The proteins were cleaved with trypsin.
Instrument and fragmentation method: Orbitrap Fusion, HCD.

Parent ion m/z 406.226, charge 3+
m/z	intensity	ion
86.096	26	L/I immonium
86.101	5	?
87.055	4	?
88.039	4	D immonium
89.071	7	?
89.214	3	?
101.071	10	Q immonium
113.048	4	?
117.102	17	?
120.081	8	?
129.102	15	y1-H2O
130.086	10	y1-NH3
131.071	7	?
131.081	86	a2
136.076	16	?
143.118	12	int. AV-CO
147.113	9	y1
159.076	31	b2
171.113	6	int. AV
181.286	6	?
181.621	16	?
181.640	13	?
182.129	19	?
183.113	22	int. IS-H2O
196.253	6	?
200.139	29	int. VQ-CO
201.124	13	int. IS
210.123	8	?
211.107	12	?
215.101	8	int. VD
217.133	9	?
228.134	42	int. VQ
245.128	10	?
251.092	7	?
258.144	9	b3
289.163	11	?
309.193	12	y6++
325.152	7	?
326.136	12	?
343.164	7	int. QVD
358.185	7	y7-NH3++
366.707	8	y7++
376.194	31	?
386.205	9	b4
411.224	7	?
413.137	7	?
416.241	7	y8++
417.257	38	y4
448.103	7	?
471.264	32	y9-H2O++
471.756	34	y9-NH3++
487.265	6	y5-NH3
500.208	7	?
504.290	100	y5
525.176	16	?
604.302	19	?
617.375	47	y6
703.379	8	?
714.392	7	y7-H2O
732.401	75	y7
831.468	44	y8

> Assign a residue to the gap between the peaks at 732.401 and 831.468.
Delta = 99.067; match: valine (V) (residue mass 99.068).

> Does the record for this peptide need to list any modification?
No, none to report.

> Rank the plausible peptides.
#1 SAVQVDISGGRK, probability 0.99

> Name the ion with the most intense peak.
That peak, m/z 504.290, is y5: the last 5 residues (SGGRK), charge 1+.

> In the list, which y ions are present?
y1, y4, y5, y6, y7 and y8.